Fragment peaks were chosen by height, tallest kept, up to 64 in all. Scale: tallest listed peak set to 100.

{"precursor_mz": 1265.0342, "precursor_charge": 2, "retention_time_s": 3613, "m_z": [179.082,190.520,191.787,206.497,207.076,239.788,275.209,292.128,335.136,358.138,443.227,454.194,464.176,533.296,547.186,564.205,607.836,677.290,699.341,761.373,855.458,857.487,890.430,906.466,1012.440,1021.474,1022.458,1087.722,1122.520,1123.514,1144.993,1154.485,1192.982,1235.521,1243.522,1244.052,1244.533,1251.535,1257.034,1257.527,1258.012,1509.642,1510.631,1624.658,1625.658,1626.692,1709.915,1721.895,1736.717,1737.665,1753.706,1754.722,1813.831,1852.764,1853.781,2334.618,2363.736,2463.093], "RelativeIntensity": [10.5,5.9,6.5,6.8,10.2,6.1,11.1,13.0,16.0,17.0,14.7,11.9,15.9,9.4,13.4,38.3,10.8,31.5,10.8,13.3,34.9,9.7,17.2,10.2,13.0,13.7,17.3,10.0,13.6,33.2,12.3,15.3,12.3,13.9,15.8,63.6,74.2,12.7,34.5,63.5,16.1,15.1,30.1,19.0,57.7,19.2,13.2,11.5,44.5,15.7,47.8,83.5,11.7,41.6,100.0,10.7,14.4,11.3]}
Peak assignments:
275.21: y2 +KK
533.30: y4 +EE
761.37: y6 +NN
890.43: y7 +E
1021.47: y8 +M
1122.52: y9 +T
1251.54: y10 +E
1509.64: y12 +EE
1624.66: y13 +D
1753.71: y14 +E
1852.76: y15 +V
207.08: b1 +[+43.0058]-Y
335.14: b2 +Q
564.21: b5 +GDG
677.29: b6 +I
547.19: b5-NH3
179.08: a1
358.14: internal ENN
1754.72: y14+i
Candidate sequences: {"[+43.0058]-YQGDGIVEDEEETMENNEEKK": "high"}
Modified residues: carbamylation on the N-terminus
Formula: C102H157N27O46S
Error: +1.7 ppm
Cleavages seen: 14 of 20
Protein match: Bcl-2-associated transcription factor 1 (BCLAF1, Q9NYF8)
Position in protein: 892-912
Protein's organism: Homo sapiens
Measured neutral mass: 2528.054 Da
Residues the ladder does not order: G3-G5

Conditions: Species of origin: Homo sapiens. Experimental condition: strain: U2OS; treatment: untreated; time: 0 h; extract: His10-SUMO-2 conjugate purification (denaturing). Digested with trypsin. Method used for fragmentation: HCD.